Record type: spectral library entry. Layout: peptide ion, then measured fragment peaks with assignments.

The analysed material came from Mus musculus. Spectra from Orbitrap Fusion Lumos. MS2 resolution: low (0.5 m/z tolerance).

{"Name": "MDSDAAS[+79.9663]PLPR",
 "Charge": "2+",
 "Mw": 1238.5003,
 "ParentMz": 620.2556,
 "mz_array": [136.03, 141.06, 152.03, 157.06, 174.06, 175.18, 184.15, 201.17, 203.12, 219.12, 242.12, 246.95, 254.13, 272.10, 306.02, 313.27, 314.21, 363.00, 371.97, 375.95, 424.19, 449.08, 473.83, 474.77, 482.09, 483.24, 498.09, 510.63, 521.53, 535.61, 551.21, 622.30, 631.15, 642.28, 693.32, 809.26, 895.42, 896.22, 993.23, 1010.39],
 "intensity_array": [1.000, 0.194, 0.709, 0.155, 0.173, 0.156, 0.170, 0.260, 0.224, 0.233, 0.175, 0.301, 0.159, 0.323, 0.155, 0.231, 0.162, 0.209, 0.226, 0.167, 0.208, 0.166, 0.166, 0.260, 0.430, 0.357, 0.152, 0.217, 0.189, 0.173, 0.307, 0.509, 0.156, 0.187, 0.369, 0.153, 0.359, 0.157, 0.162, 0.199],
 "ion": ["", "", "", "y1-H2O", "", "", "", "", "", "a2", "", "b2", "y2-H2O", "y2", "a3", "", "", "", "", "", "", "b4", "", "", "y4", "", "", "", "", "", "y5-H3PO4", "y6-H3PO4", "y5-H2O", "", "y7-H3PO4", "", "y9-H3PO4", "y9-H3PO4 iso1", "y9", "y10-H3PO4"]}
Estimated confidence: confident, 99%